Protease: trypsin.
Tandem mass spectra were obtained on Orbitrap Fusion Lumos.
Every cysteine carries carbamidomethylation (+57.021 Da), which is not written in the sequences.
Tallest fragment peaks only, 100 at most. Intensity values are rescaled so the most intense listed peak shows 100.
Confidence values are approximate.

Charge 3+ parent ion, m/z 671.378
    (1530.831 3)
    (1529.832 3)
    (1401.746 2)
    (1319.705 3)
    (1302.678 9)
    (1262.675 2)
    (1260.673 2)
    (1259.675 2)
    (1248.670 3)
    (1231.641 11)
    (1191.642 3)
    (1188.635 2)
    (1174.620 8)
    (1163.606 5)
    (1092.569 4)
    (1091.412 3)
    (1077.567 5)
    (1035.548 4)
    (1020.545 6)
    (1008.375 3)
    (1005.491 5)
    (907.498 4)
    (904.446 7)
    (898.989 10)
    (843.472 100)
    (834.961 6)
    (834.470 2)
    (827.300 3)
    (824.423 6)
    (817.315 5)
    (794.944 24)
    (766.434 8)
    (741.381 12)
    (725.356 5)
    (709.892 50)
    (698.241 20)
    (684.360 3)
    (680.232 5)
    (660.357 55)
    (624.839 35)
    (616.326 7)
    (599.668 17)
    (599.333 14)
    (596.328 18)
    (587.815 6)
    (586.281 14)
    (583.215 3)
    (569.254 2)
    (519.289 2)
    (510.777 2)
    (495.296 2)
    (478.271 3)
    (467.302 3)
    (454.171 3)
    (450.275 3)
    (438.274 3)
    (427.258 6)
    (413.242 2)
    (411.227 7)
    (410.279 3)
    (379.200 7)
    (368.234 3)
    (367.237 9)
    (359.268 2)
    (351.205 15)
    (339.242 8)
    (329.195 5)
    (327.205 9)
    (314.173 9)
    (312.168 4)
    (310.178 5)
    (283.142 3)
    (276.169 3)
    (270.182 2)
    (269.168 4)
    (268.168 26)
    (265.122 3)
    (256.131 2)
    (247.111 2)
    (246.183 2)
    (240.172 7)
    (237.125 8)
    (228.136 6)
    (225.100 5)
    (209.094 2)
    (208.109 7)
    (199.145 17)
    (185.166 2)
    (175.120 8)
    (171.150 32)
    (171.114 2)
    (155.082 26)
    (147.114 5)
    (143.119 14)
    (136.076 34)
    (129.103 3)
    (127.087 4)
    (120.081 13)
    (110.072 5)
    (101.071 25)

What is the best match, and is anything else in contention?
1. VVQPGIVAGPGPVVRPCPGR [very strong, 99%]

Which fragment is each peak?
843.472 → y17++
660.357 → y13++
709.892 → y14++
624.839 → y12++
171.150 → a2+
155.082 → internal PG
268.168 → internal PGI
101.071 → imm. Q
794.944 → y16++
596.328 → y11++
199.145 → b2+
351.205 → internal PGPV
586.281 → y5+
143.119 → internal GI-CO
1231.641 → y12-NH3+
898.989 → y18-NH3++
1302.678 → y13-NH3+
327.205 → b3+
367.237 → internal PGIV
175.120 → y1+
766.434 → y15++
1174.620 → y11-NH3+
616.326 → y12-NH3++
228.136 → internal VQ
824.423 → y7-NH3+
1020.545 → y9-NH3+
834.961 → y17-NH3++
587.815 → y11-NH3++
1077.567 → y10-NH3+
329.195 → y3+
725.356 → y6-NH3+
310.178 → b3-NH3+
907.498 → y18++
312.168 → y3-NH3+
127.087 → internal PG-CO
283.142 → internal QPG
450.275 → internal PGPVV
438.274 → internal PGIVA
1248.670 → y12+
1191.642 → y11+
1319.705 → y13+
519.289 → y9++
1401.746 → y14-NH3+
270.182 → internal GIV
171.114 → internal GI
495.296 → internal PGIVAG
510.777 → y9-NH3++
569.254 → y5-NH3+
Probably co-isolated: HSGGDEDFYTYGSSVTYK, 3+, precursor 671.62. Ions: y1+ 147.114, b2+ 225.100, y3+ 411.227, b5+ 454.171, b6+ 583.215, y6+ 684.360, b7+ 698.241, y7+ 741.381, y8+ 904.446, y9+ 1005.491, b9+ 1008.375